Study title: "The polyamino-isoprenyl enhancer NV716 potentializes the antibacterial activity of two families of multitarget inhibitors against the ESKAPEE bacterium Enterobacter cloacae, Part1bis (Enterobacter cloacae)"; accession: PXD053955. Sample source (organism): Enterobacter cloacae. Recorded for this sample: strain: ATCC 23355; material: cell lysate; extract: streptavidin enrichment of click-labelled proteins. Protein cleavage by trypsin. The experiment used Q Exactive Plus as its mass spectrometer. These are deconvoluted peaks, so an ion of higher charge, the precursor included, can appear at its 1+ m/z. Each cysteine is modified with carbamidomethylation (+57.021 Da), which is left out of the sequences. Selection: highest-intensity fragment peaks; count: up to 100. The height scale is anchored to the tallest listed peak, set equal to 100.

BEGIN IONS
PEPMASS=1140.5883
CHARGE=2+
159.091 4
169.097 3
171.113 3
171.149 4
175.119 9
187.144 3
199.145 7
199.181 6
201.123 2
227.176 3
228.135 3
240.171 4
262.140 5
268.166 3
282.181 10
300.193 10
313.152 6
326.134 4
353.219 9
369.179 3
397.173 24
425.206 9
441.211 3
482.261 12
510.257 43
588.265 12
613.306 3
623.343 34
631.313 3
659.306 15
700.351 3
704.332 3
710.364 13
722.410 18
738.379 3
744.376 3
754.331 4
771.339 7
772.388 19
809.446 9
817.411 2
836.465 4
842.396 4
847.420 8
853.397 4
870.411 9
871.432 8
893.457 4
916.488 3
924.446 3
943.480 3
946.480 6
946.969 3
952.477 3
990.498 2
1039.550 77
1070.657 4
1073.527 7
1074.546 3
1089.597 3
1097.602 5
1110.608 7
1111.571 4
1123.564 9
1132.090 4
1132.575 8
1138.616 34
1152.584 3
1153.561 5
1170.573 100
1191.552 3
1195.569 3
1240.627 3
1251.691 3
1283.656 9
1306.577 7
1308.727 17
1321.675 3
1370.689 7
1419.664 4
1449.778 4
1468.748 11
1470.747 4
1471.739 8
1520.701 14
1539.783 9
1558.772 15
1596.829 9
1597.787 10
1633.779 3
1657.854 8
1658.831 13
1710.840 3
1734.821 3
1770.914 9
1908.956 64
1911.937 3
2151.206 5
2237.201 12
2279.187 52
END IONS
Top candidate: (pyro)-QVDAIIVSTSLPPEHPFYQR 99%
Modified residues: cyclisation to pyroglutamate on the N-terminus | Mass error: +1.5 ppm | Cleavages seen: 14 of 19 | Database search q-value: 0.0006 | Residues whose order the peaks leave open: Q1-D3, P13-E14, F17-Q19
Peaks accounted for:
175.119,y1
613.306,y4
710.364,y5
847.420,y6
1073.527,y8
1170.573,y9
1283.656,y10
1370.689,y11
1471.739,y12
1558.772,y13
1770.914,y15
326.134,b3
397.173,b4
510.257,b5
623.343,b6
722.410,b7
809.446,b8
1110.608,b11
893.457,b9-NH3
369.179,a4
482.261,a5
282.181,int IVS-H2O
300.193,int IVS